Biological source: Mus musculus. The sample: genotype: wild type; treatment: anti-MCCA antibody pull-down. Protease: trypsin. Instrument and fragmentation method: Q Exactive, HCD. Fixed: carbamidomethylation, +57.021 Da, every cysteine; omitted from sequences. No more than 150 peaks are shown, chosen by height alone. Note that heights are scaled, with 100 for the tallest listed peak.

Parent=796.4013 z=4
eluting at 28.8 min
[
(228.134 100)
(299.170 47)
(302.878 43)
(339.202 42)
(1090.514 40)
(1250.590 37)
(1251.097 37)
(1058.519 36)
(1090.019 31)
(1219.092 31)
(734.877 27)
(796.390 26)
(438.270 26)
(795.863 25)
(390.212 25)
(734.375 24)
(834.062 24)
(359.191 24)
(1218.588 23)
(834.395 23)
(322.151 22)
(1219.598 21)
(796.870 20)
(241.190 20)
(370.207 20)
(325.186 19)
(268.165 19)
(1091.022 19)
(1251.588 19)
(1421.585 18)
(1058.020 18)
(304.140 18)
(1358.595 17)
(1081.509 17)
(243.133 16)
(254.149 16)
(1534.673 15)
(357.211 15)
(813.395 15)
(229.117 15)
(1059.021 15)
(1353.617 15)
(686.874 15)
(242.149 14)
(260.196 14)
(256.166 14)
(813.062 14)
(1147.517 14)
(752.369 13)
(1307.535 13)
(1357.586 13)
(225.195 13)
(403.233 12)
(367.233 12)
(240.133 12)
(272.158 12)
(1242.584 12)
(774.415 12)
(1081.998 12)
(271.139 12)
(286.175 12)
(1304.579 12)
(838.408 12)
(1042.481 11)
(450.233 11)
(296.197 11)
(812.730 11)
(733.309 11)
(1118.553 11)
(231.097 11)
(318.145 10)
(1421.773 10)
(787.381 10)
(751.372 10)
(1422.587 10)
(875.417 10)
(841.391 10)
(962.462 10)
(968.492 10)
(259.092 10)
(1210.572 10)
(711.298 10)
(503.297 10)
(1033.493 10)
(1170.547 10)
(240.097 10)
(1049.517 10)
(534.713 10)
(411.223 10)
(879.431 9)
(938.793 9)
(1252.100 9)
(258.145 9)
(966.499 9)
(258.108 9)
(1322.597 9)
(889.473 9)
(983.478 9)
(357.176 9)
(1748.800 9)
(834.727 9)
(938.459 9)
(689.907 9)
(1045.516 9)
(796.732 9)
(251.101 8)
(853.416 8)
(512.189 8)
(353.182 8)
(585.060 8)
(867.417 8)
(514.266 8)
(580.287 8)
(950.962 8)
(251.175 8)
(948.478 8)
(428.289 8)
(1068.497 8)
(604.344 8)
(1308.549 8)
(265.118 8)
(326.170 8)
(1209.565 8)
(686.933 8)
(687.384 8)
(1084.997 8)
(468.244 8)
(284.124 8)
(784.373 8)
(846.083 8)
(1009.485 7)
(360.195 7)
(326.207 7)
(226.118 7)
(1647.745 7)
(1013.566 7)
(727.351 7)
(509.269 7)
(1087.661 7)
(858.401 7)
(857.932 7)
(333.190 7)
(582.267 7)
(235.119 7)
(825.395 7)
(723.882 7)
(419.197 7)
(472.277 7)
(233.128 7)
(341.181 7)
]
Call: VQAALTVPSHPYGITLLNCDGHSM[Oxidation]TLGWK (99%)
Theoretical neutral mass: 3181.5689 Da; Intensity explained: 48%; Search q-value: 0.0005; Protein match: Myomesin 2 (Myom2, Q14BI5); Species: Mus musculus; Residues the ladder does not order: V1-Q2, L5-V7, P8-H10, P11-I14, D20-H22, W28-K29
Explained peaks: 228.134 [b2] | 254.149 [int. GIT-H2O] | 256.166 [int. AAL] | 268.165 [int. ALT-H2O] | 271.139 [int. QAA] | 272.158 [int. GIT] | 286.175 [int. ALT] | 299.170 [b3] | 304.140 [int. PSH-H2O] | 318.145 [int. PYG] | 322.151 [int. PSH] | 333.190 [y2] | 353.182 [b4-NH3] | 357.211 [int. AALT] | 370.207 [b4] | 390.212 [y3] | 419.197 [int. M[Oxidation]TLG] | 503.297 [y4] | 582.267 [int. PSHPY] | 604.344 [y5] | 687.384 [y6-CH4SO] | 711.298 [y12(2+)] | 751.372 [y6] | 774.415 [y7-CH4SO] | 834.062 [y22(3+)] | 834.395 [y22(3+) iso1] | 834.727 [y22(3+) iso2] | 838.408 [y7] | 938.459 [y25(3+)] | 938.793 [y25(3+) iso1] | 950.962 [y17-H2O(2+)] | 968.492 [y9-CH4SO] | 1058.020 [y19-CH4SO(2+)] | 1058.519 [y19-CH4SO(2+) iso1] | 1059.021 [y19-CH4SO(2+) iso2] | 1081.509 [y19-NH3(2+)] | 1090.019 [y19(2+)] | 1090.514 [y19(2+) iso1] | 1091.022 [y19(2+) iso2] | 1147.517 [y10] | 1218.588 [y22-CH4SO(2+)] | 1219.092 [y22-CH4SO(2+) iso1] | 1219.598 [y22-CH4SO(2+) iso2] | 1250.590 [y22(2+)] | 1251.097 [y22(2+) iso1] | 1251.588 [y22(2+) iso2] | 1252.100 [y22(2+) iso3] | 1307.535 [y11] | 1308.549 [y11 iso1] | 1357.586 [y12-CH4SO] | 1358.595 [y12-CH4SO iso1] | 1421.585 [y12] | 1422.587 [y12 iso1] | 1534.673 [y13] | 1647.745 [y14] | 1748.800 [y15]